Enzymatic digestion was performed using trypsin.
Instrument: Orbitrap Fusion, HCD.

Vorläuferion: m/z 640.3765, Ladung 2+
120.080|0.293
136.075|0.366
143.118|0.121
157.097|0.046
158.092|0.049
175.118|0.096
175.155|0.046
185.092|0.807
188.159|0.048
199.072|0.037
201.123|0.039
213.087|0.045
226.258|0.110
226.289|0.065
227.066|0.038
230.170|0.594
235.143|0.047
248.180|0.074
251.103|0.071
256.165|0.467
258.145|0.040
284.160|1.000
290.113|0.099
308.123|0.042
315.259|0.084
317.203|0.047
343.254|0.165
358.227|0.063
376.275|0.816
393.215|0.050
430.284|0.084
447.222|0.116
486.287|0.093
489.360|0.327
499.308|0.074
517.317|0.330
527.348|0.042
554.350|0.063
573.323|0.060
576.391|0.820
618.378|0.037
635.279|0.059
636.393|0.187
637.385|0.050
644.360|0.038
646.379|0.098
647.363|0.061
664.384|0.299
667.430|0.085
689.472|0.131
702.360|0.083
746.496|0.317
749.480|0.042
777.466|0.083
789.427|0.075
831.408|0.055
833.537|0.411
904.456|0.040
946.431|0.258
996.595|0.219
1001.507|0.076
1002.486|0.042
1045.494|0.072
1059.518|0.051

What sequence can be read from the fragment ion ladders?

The 2+ precursor at m/z 640.3765 corresponds to a neutral mass of 1278.738 Da.

y series, read from the C-terminus, beginning at water plus a proton (19.018):
y1 376.275: +357.257 = K(+229.16)
y2 489.360: +113.085 = L/I
y3 576.391: +87.031 = S
y4 689.472: +113.081 = L/I
y5 746.496: +57.024 = G
y7 996.595: +250.099 = a mass that would fit S + Y
Last y -> MH+ (whole peptide): 283.15 = a mass that would fit P + W

b ladder as read from the N-terminus, with a proton (1.007) as the base:
b2 185.092: +184.085 = a mass that would fit P + S
b3 284.160: +99.068 = V
b4 447.222: +163.062 = Y

Across the two ladders, b 447.222 to the complement of y 746.496: 87.03 = S

These steps get as far as [184.085]VYSGLSLK(+229.16), leaving the gaps open. Any L could be I.

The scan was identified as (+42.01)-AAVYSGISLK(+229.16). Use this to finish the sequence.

184.085 = (+42.01)-AA (calculated 184.085)
The peptide's calculated mass is 1278.739 Da.

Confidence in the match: firm, 99%
Annotated peaks:
- 376.275: y1 +K(+229.16)
- 489.360: y2 +L
- 576.391: y3 +S
- 689.472: y4 +I
- 746.496: y5 +G
- 996.595: y7 +YS
- 185.092: b2 +(+42.01)-AA
- 284.160: b3 +V
- 447.222: b4 +Y
- 157.097: a2
- 256.165: a3
- 201.123: int IS
- 251.103: int YS
- 258.145: int SGI
- 290.113: int YSG-18
- 308.123: int YSG
- 136.075: imm(Y)
- 230.170: intact tag